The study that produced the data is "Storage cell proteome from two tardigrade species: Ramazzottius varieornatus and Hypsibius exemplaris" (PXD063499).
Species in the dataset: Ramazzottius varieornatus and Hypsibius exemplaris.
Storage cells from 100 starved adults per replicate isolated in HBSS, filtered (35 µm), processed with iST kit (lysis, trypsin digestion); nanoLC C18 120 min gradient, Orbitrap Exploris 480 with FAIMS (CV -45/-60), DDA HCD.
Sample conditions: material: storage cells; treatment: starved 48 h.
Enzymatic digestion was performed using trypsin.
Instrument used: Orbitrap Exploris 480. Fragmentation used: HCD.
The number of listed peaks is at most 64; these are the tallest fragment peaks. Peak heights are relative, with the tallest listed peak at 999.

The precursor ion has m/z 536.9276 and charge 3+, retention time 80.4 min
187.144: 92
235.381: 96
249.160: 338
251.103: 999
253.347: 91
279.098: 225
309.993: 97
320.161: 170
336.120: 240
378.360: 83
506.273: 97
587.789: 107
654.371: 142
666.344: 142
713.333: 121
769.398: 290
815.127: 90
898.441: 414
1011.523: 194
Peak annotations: {"251.103": "a2", "898.441": "y8", "769.398": "y7", "336.120": "b3", "279.098": "b2", "1011.523": "y9", "320.161": "YGV internal", "654.371": "y6"}
Shortlist:
- DYGVYLEDAGHTLR [99%]
Precursor neutral mass: 1607.761 Da | Order taken from the database: D1-Y2, V4-Y5, A9-R14